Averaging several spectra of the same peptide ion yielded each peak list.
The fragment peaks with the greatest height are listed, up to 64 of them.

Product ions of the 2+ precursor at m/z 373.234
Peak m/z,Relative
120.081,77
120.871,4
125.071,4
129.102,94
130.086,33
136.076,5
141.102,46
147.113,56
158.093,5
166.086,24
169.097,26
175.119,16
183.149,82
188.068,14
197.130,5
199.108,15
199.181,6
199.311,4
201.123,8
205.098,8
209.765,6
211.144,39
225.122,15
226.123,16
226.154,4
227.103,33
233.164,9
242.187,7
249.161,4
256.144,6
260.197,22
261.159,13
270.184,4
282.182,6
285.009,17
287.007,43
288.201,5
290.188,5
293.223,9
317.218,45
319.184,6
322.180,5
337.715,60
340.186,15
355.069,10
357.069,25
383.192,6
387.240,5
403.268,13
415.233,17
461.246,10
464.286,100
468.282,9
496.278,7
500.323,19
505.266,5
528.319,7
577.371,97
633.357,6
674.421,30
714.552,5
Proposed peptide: APLFGLK [0.99]
Mods: none; Elemental formula: C37H60N8O8; Intensity explained: 67%; Cleavages seen: 6 of 6; Organism: Escherichia coli
Matched peaks: 120.08 [F immonium], 129.10 [y1-H2O], 130.09 [y1-NH3], 141.10 [a2], 147.11 [y1], 169.10 [b2], 183.15 [int PL-CO], 205.10 [int FG], 211.14 [int PL], 233.16 [int LF-CO], 242.19 [y2-H2O], 260.20 [y2], 261.16 [int LF], 282.18 [b3], 317.22 [y3], 337.72 [y6²⁺], 415.23 [int PLFG], 464.29 [y4], 528.32 [int PLFGL], 577.37 [y5], 674.42 [y6]

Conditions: organism=Escherichia coli. Fragmented using HCD.